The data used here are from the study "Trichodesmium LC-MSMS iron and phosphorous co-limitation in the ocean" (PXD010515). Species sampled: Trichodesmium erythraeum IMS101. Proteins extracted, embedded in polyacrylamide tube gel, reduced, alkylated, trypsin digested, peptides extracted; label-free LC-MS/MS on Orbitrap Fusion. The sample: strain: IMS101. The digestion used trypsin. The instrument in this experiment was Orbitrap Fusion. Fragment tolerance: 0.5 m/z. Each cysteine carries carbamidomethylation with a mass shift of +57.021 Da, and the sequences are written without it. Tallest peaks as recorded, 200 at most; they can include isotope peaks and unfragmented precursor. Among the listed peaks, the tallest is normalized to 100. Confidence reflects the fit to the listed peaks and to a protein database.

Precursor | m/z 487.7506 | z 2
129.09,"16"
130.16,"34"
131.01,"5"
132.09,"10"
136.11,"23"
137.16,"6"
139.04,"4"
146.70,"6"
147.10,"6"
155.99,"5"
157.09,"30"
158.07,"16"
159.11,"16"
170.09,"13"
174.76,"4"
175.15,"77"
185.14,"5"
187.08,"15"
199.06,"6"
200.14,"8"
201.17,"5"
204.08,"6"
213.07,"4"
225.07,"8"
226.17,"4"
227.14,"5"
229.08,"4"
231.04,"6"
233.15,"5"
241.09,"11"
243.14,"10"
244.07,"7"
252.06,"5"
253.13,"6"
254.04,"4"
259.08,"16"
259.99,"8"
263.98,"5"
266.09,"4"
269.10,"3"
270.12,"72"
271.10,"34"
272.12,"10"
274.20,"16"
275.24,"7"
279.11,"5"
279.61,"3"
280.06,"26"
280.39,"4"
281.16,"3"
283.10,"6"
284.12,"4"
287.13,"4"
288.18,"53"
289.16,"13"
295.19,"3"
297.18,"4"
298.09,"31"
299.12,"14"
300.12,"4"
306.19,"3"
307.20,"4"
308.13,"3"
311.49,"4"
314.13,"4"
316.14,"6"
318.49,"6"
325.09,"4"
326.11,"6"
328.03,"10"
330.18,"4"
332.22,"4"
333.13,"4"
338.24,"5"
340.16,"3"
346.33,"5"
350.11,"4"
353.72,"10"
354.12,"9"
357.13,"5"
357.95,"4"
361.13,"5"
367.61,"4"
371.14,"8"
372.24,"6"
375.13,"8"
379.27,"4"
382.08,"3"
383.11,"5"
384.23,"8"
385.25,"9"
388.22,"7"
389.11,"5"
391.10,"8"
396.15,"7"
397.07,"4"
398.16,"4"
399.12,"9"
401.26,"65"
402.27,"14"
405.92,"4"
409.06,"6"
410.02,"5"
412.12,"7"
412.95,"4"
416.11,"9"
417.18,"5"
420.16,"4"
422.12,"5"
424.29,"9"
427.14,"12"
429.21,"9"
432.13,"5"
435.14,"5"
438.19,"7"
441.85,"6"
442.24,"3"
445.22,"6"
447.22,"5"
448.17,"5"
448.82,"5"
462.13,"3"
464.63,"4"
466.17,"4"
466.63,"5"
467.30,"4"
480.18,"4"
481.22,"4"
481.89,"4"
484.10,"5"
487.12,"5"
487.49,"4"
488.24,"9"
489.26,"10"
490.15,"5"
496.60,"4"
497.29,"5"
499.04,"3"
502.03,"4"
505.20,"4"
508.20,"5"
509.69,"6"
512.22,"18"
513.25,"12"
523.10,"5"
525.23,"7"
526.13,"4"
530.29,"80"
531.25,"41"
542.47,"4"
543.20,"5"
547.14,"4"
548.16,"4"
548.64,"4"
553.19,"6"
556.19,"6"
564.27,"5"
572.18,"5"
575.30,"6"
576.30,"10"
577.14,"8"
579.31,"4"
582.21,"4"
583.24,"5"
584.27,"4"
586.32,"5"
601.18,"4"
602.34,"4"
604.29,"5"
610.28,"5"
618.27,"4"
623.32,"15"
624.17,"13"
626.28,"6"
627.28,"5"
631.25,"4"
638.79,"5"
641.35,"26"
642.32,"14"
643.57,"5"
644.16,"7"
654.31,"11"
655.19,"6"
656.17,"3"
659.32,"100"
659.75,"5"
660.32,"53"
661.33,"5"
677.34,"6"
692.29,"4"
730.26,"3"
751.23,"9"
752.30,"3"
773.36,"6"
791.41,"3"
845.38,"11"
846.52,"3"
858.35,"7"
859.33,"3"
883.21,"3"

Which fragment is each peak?
175.15,y1 +R
288.18,y2 +L
401.26,y3 +L
530.29,y4 +E
659.32,y5 +E
845.38,y6 +W
316.14,b2 +EW
445.22,b3 +E
157.09,y1-H2O
270.12,y2-H2O
641.35,y5-H2O
298.09,b2-H2O
427.14,b3-H2O
556.19,b4-H2O
159.11,immonium W
402.27,y3 iso1
846.52,y6 iso1

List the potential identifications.
EWEELLR, 0.99

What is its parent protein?
Uncharacterized protein (Tery_3329, Q10Z92), residues 708 to 714; number of other genes with the same peptide: 1.

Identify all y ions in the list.
y1, y2, y3, y4, y5 and y6.

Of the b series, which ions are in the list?
b2 and b3.